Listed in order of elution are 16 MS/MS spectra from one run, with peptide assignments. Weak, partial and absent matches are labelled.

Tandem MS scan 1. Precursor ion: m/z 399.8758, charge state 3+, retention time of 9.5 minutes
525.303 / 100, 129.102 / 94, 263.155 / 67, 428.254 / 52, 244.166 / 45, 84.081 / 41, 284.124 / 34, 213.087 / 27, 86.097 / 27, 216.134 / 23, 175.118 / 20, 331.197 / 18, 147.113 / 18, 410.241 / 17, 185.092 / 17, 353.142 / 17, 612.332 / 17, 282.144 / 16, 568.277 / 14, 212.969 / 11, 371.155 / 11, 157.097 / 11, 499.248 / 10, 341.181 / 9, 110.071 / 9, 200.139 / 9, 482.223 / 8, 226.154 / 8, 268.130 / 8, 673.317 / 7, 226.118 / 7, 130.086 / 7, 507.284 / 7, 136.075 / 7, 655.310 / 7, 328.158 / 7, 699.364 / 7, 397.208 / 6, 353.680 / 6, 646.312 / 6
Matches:
  SKPDASSPPSPK, 99%
Peak assignments:
147.113	y1+
244.166	y2+
331.197	y3+
428.254	y4+
525.303	y5+
263.155	y5++
612.332	y6+
699.364	y7+
216.134	b2+
157.097	b3++
499.248	b5+
673.317	b7+
129.102	y1-H2O+
130.086	y1-NH3+
226.154	y2-H2O+
410.241	y4-H2O+
341.181	y7-H2O++
482.223	b5-NH3+
568.277	b6-H2O+
655.310	b7-H2O+
328.158	b7-H2O++
185.092	internal SP
213.087	internal PD
282.144	internal SPP
284.124	internal PDA
371.155	internal PDAS
84.081	Imm-K-NH3

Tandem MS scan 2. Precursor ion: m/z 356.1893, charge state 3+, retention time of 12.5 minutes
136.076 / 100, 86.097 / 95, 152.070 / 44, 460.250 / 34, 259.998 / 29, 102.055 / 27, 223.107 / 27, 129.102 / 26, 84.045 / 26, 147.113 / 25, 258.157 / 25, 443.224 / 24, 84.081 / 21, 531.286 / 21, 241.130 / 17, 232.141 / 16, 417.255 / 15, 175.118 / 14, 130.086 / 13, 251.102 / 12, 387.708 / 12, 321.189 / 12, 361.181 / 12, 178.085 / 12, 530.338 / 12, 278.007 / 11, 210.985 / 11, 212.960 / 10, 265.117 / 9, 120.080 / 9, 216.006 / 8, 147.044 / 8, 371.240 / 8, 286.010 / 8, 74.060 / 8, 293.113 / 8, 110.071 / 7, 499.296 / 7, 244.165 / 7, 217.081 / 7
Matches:
  TRIQEYEK, 95%
Peak assignments:
147.113	y1+
74.060	y1++
258.157	b2+
371.240	b3+
499.296	b4+
129.102	y1-H2O+
130.086	y1-NH3+
241.130	b2-NH3+
84.045	Imm-E-H2O
84.081	Imm-K-NH3
86.097	Imm-L/I
102.055	Imm-E
136.076	Imm-Y

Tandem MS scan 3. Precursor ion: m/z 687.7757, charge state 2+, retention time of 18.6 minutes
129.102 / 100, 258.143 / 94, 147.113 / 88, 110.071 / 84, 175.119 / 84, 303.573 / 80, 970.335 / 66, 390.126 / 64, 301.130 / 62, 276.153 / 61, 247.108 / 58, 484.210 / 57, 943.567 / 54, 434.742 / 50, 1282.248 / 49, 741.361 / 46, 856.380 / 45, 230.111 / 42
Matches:
  (-17.03)-QYDEDGHAAEEK, 99%
Peak assignments:
147.113	y1+
276.153	y2+
741.361	y7+
856.380	y8+
390.126	b3+
970.335	b9+
129.102	y1-H2O+
258.143	y2-H2O+
484.210	y9-H2O++
247.108	a2+
110.071	Imm-H

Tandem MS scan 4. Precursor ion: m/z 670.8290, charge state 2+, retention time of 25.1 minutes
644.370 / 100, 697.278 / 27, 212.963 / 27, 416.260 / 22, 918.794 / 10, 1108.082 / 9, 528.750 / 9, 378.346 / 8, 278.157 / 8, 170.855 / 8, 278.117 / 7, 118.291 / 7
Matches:
  EYM(+15.99)EKIQGAQK, 60%
Peak assignments:
644.370	y6+
697.278	b5+

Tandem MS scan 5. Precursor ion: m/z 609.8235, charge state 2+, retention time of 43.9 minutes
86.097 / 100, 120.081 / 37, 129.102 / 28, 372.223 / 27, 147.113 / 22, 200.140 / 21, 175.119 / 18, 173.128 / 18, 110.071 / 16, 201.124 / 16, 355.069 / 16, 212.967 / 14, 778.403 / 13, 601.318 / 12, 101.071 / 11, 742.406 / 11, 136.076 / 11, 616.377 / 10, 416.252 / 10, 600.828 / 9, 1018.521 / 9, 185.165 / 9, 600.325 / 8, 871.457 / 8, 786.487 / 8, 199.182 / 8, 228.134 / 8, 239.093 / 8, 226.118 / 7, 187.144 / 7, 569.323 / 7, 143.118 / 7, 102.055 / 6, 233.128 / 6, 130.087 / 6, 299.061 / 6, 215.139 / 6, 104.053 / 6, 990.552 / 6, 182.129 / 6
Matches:
  LSFEEQLPQK, 99%
Peak assignments:
147.113	y1+
372.223	y3+
742.406	y6+
871.457	y7+
1018.521	y8+
201.124	b2+
129.102	y1-H2O+
130.087	y1-NH3+
173.128	a2+
226.118	internal PQ
86.097	Imm-L/I
101.071	Imm-Q
102.055	Imm-E
120.081	Imm-F

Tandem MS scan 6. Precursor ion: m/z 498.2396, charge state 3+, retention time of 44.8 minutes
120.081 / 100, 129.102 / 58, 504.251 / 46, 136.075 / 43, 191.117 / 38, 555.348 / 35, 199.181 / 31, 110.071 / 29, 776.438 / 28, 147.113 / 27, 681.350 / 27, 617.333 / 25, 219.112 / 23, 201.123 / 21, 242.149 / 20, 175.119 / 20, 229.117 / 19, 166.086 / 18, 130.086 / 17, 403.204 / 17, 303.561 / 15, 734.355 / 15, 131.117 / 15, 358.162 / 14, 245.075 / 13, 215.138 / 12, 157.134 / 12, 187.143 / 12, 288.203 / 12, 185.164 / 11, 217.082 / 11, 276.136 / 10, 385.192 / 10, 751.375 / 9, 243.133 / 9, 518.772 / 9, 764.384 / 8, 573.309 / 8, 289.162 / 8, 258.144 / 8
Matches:
  IDELEEM(+15.99)LTNNR, 90%
Peak assignments:
175.119	y1+
289.162	y2+
403.204	y3+
504.251	y4+
617.333	y5+
229.117	b2+
358.162	b3+
385.192	y3-H2O+
201.123	a2+

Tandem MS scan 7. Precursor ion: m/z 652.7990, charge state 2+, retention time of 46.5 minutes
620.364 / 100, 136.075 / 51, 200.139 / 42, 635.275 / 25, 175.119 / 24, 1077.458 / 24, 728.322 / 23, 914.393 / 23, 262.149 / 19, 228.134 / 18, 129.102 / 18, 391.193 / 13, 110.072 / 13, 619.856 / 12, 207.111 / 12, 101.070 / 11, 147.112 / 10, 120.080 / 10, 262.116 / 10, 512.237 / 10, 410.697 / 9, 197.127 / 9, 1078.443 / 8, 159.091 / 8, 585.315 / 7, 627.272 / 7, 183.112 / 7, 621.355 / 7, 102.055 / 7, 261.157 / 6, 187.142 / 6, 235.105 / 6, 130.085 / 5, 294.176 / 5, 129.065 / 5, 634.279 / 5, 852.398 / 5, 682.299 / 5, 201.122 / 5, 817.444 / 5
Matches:
  NLYWTDSSYR, 99%
Peak assignments:
175.119	y1+
512.237	y4+
627.272	y5+
728.322	y6+
914.393	y7+
1077.458	y8+
228.134	b2+
391.193	b3+
200.139	a2+
136.075	Imm-Y
159.091	Imm-W

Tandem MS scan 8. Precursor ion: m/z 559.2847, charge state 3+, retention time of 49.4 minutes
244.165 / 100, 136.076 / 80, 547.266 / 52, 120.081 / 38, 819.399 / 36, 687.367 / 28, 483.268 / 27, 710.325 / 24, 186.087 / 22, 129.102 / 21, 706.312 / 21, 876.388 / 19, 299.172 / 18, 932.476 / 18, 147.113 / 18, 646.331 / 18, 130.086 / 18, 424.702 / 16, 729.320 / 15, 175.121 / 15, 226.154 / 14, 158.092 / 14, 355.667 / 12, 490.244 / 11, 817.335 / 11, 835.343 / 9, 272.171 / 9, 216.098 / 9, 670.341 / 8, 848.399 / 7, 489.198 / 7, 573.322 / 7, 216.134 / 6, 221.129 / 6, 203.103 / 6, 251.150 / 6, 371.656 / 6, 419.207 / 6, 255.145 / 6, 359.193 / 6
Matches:
  TTIHEM(+15.99)FLNTLDPK, 99%
Peak assignments:
147.113	y1+
244.165	y2+
359.193	y3+
573.322	y5+
687.367	y6+
203.103	b2+
729.320	b6+
876.388	b7+
129.102	y1-H2O+
130.086	y1-NH3+
226.154	y2-H2O+
670.341	y6-NH3+
848.399	a7+
120.081	Imm-F

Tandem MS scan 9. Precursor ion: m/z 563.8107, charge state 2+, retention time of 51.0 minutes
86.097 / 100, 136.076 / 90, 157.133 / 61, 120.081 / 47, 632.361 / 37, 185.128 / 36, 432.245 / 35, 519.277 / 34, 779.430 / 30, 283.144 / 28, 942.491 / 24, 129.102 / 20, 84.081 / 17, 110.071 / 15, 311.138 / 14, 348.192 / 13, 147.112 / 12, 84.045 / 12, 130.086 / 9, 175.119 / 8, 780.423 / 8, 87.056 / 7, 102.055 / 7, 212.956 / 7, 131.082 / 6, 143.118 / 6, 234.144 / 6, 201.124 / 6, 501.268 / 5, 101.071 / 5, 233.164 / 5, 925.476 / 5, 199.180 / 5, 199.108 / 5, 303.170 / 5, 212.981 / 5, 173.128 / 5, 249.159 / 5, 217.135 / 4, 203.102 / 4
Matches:
  ALYFISPTSK, 99%
Peak assignments:
147.112	y1+
234.144	y2+
432.245	y4+
519.277	y5+
632.361	y6+
779.430	y7+
942.491	y8+
185.128	b2+
348.192	b3+
129.102	y1-H2O+
130.086	y1-NH3+
501.268	y5-H2O+
157.133	a2+
173.128	internal IS-CO
199.108	internal PT
201.124	internal IS
283.144	internal YF-CO
311.138	internal YF
84.081	Imm-K-NH3
86.097	Imm-L/I
120.081	Imm-F
136.076	Imm-Y

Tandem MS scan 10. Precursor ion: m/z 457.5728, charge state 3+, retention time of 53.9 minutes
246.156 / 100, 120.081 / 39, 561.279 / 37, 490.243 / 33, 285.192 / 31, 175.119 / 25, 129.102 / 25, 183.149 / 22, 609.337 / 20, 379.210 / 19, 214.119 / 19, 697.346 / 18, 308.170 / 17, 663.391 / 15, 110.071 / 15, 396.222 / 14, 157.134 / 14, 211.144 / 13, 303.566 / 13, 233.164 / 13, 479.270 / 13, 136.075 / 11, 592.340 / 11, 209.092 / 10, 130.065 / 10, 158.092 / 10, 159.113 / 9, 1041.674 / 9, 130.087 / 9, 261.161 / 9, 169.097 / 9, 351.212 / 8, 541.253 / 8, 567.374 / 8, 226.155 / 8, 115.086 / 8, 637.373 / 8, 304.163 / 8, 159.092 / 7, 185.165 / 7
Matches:
  KPPMGWLAWER, 99%
Peak assignments:
175.119	y1+
304.163	y2+
490.243	y3+
561.279	y4+
226.155	b2+
697.346	b6+
158.092	y1-NH3+
159.092	Imm-W

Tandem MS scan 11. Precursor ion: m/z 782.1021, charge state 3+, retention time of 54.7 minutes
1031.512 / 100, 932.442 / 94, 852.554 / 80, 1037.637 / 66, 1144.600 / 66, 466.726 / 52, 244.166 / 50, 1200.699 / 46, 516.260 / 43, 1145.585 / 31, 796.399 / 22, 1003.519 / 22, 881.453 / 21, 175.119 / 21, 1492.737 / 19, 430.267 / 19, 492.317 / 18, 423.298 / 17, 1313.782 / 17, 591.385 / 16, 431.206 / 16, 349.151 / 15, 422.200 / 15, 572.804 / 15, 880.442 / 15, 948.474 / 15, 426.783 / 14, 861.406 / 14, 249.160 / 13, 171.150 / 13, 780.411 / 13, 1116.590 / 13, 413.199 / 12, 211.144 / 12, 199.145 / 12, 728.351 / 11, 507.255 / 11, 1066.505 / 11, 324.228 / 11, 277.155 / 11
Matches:
  SRPSSTSTGAVLYGQPLLVSVPK, 90%
Peak assignments:
244.166	y2+
430.267	y4+
852.554	y8+
426.783	y8++
1037.637	y10+
1200.699	y11+
1313.782	y12+
861.406	b9+
431.206	b9++
932.442	b10+
466.726	b10++
1031.512	b11+
516.260	b11++
1144.600	b12+
572.804	b12++
1492.737	b15+
422.200	b9-H2O++
507.255	b11-H2O++
1003.519	a11+
211.144	internal PL
249.160	internal LY-CO
277.155	internal LY
324.228	internal PLL
349.151	internal YGQ
423.298	internal PLLV

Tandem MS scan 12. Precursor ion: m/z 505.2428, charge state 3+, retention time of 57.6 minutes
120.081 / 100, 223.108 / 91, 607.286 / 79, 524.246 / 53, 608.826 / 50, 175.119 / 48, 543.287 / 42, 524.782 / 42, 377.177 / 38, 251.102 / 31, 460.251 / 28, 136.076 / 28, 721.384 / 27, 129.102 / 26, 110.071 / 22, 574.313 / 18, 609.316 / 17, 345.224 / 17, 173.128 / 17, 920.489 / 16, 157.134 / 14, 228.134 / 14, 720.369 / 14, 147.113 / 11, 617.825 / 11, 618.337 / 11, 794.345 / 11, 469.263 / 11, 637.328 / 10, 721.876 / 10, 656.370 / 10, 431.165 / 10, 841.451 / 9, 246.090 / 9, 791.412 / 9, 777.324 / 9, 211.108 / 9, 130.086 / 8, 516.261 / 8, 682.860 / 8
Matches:
  SYLNMNAIM(+15.99)DAVR, 99%
Peak assignments:
175.119	y1+
345.224	y3+
460.251	y4+
607.286	y5+
720.369	y6+
791.412	y7+
251.102	b2+
794.345	b7+
543.287	y5-CH4SO+
656.370	y6-CH4SO+
841.451	y8-CH4SO+
777.324	b7-NH3+
223.108	a2+
136.076	Imm-Y

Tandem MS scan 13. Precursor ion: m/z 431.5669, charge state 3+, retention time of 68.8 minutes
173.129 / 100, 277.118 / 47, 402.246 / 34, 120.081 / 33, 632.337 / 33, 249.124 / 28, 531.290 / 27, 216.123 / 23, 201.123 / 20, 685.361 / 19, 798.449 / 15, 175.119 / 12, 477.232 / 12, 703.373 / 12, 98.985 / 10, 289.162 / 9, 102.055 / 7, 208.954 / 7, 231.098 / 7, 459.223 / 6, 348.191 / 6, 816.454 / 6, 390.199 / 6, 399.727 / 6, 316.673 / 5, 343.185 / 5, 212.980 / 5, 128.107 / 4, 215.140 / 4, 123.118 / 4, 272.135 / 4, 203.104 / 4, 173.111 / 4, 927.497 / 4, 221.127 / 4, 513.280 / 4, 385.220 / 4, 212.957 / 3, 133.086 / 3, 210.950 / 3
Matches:
  SIFEIATELNR, 99%
Peak assignments:
175.119	y1+
289.162	y2+
402.246	y3+
531.290	y4+
632.337	y5+
316.673	y5++
703.373	y6+
816.454	y7+
201.123	b2+
348.191	b3+
477.232	b4+
272.135	y2-NH3+
385.220	y3-NH3+
513.280	y4-H2O+
685.361	y6-H2O+
343.185	y6-H2O++
798.449	y7-H2O+
399.727	y7-H2O++
927.497	y8-H2O+
459.223	b4-H2O+
173.129	a2+
203.104	internal TE-CO
231.098	internal TE
249.124	internal FE-CO
277.118	internal FE
390.199	internal IFE
102.055	Imm-E
120.081	Imm-F

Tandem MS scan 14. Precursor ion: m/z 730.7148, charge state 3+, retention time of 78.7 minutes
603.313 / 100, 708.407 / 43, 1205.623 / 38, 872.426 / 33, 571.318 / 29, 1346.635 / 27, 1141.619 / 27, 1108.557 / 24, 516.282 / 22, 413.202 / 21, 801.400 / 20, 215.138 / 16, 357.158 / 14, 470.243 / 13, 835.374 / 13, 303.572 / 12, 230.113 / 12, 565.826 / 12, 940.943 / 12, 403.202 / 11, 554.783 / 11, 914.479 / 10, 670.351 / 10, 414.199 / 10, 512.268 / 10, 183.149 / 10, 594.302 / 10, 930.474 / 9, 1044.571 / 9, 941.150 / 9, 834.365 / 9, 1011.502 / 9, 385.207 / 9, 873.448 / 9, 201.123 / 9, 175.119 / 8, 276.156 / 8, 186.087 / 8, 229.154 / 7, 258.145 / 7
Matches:
  ILM(+15.99)AAPGMAIPPFIM(+15.99)NTLEK, 90%
Peak assignments:
276.156	y2+
1011.502	y8+
1108.557	y9+
554.783	y9++
1205.623	y10+
603.313	y10++
873.448	y16++
516.282	b5+
670.351	b7+
801.400	b8+
872.426	b9+
258.145	y2-H2O+
1044.571	y9-CH4SO+
1141.619	y10-CH4SO+
594.302	y10-H2O++
215.138	internal TL
357.158	internal APGM
403.202	internal LM(+15.99)AA
470.243	internal PGMAI

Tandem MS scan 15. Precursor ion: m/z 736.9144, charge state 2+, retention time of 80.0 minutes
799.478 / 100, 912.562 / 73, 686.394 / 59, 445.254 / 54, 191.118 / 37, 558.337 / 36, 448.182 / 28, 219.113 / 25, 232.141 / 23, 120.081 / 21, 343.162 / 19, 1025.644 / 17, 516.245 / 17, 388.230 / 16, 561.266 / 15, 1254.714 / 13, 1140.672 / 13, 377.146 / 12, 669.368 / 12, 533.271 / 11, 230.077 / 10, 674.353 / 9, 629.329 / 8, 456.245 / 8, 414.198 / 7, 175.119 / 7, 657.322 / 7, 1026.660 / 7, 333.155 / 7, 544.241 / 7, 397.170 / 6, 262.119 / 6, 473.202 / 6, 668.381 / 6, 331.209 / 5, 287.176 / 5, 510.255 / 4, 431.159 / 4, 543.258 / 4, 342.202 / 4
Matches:
  AFNDLLLQLGGVGR, 98%
Peak assignments:
175.119	y1+
232.141	y2+
331.209	y3+
388.230	y4+
445.254	y5+
558.337	y6+
686.394	y7+
799.478	y8+
912.562	y9+
1025.644	y10+
1140.672	y11+
1254.714	y12+
219.113	b2+
333.155	b3+
448.182	b4+
561.266	b5+
674.353	b6+
669.368	y7-NH3+
431.159	b4-NH3+
543.258	b5-H2O+
544.241	b5-NH3+
657.322	b6-NH3+
191.118	a2+
533.271	a5+
230.077	internal ND
262.119	internal FN
342.202	internal DLL
343.162	internal NDL
377.146	internal FND
456.245	internal NDLL
120.081	Imm-F

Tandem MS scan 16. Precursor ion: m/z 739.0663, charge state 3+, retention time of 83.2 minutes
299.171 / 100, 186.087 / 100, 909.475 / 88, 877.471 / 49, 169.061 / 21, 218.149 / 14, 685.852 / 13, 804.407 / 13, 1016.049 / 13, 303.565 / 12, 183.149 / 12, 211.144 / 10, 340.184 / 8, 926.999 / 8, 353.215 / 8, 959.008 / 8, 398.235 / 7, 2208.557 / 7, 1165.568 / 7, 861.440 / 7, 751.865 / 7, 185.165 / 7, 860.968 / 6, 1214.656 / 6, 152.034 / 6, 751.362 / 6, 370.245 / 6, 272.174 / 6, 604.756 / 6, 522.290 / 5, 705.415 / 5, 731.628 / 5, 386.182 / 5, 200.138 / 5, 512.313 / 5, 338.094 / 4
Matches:
  GQLVPLETVLDM(+15.99)LRDAMVAK, 65%
  GQLVPLETVLDMLRDAM(+15.99)VAK, 25%
Peak assignments (top candidate):
218.149	y2+
1165.568	y10+
804.407	y14++
909.475	y16++
959.008	y17++
186.087	b2+
299.171	b3+
398.235	b4+
200.138	y2-H2O+
1214.656	y11-CH4SO+
877.471	y16-CH4SO++
169.061	b2-NH3+
370.245	a4+
183.149	internal PL-CO
211.144	internal PL
340.184	internal PLE

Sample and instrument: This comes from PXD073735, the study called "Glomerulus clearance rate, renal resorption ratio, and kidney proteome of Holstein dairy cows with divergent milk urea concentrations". The sample derives from Bos taurus. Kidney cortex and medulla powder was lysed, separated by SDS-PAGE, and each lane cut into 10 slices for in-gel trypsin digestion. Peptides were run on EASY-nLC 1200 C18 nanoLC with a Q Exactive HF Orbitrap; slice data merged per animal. Sample details: strain: German Holstein; material: kidney cortex and medulla; medium: total mixed ration, 15% crude protein. Peptides were generated by digestion with trypsin. Acquisition instrument: Q Exactive HF.